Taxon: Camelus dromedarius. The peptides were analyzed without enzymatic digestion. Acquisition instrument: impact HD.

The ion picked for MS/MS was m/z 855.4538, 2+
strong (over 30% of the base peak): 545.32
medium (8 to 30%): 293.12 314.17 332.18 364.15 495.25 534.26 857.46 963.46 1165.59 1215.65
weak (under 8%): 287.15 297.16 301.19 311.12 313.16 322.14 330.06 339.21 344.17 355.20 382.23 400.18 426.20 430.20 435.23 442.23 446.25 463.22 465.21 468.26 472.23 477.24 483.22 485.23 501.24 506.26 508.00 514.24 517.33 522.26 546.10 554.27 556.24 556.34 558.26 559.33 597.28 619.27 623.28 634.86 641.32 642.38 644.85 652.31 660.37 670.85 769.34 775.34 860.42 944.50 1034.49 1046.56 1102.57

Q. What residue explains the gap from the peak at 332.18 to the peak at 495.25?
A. Spacing 163.07 -> tyrosine (Y), residue mass 163.06.

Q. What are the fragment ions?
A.
mz,ion
287.15,b2-NH3
314.17,y3-H2O
332.18,y3
355.20,int. AVPS
364.15,int. YEA
435.23,int. TGIY
446.25,b4
463.22,int. GIYE
477.24,y4-H2O
495.25,y4
501.24,int. PSGAST
517.33,a5
545.32,b5
642.38,b6
857.46,b9
944.50,b10
1102.57,b12
1165.59,y12
1215.65,b13

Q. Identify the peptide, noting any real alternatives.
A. FRAAVPSGASTGIYEAL (99%)